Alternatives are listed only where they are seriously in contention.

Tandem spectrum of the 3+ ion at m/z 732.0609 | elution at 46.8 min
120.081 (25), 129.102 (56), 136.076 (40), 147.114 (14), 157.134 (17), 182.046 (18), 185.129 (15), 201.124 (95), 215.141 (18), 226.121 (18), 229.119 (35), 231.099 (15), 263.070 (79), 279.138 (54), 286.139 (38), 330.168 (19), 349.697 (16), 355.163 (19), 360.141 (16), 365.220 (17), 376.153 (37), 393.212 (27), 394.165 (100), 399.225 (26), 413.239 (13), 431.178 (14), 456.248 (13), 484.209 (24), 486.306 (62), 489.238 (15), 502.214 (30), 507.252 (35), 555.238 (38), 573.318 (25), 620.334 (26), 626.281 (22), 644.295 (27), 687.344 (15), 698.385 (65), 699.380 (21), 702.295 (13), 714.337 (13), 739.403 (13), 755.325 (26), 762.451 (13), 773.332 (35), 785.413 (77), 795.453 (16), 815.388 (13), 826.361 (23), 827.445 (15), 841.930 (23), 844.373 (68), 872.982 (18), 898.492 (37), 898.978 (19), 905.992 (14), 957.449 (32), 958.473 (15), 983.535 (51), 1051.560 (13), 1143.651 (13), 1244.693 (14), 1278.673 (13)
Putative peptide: DIGLIIHMSAGTSISPDPNKK (prob. 50%) or DIGLIIHMSAGTSLSPDPNKK (prob. 50%)
I/L variants: identical fragment masses.
Precursor neutral mass: 2193.161 Da
Fragment annotation for the leading candidate: 129.102 -> y1-H2O, 147.114 -> y1, 201.124 -> a2, 229.119 -> b2, 286.139 -> b3, 349.697 -> y6++, 393.212 -> y7++, 399.225 -> b4, 486.306 -> y4, 698.385 -> y6, 762.451 -> b7, 785.413 -> y7, 841.930 -> y16++, 898.492 -> y8, 983.535 -> y19++, 1051.560 -> b10, 1278.673 -> b13-H2O
Apparently also in the isolation window: AATEEAAEALIDM[+15.9949]L [z=2] - 279.138 -> y2, 394.165 -> y3, 502.214 -> b5, 507.252 -> y4, 620.334 -> y5, 644.295 -> b7, 773.332 -> b8, 844.373 -> b9, 957.449 -> b10

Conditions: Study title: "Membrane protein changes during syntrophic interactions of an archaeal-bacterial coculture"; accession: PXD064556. Species listed for the study: Nitratidesulfovibrio vulgaris str. Hildenborough and Methanococcus maripaludis S2. Recorded for this sample: treatment: monoculture; material: whole cells; medium: CCMA medium, anaerobic, 37 °C; time: stationary phase. The peptides result from digestion with trypsin. The instrument in this experiment was Orbitrap Exploris 480; ions were fragmented by HCD.